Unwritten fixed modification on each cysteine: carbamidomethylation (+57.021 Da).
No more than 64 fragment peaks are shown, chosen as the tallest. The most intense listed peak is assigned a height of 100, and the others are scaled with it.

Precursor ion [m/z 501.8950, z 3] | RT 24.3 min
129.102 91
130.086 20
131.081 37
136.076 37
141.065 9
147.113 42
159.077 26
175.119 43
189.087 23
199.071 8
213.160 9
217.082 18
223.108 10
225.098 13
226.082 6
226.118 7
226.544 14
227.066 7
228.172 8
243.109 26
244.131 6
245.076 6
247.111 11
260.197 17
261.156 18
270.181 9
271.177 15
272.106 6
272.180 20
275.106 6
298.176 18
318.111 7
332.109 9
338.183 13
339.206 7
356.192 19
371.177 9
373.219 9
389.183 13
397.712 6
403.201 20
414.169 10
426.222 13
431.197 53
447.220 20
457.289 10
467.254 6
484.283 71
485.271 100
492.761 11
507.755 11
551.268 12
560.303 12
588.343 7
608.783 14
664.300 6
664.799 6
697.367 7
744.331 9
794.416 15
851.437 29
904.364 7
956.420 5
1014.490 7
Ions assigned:
129.102  y1-H2O
130.086  y1-NH3
131.081  y2²⁺
136.076  immonium Y
141.065  b2-H2O
147.113  y1
159.077  b2
244.131  y2-NH3
261.156  y2
332.109  internal-SED
397.712  y7²⁺
426.222  y8²⁺
447.220  y4
507.755  y9²⁺
551.268  y10²⁺
560.303  y5
608.783  y11²⁺
664.300  y12-H2O²⁺
664.799  y12-H2O²⁺+i
697.367  y6
794.416  y7
851.437  y8
Candidate sequences:
* ASEDSYGPHIGENK, 99%
Mods: none | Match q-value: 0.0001 | Neutral mass: 1502.663 Da | Residues the ladder does not order: A1-S2, G11-E12

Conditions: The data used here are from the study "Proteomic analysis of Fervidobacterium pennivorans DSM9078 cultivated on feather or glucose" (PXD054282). Material from Fervidobacterium pennivorans DSM 9078 was analysed. For digestion, trypsin was used. MS instrument: Orbitrap Exploris 480.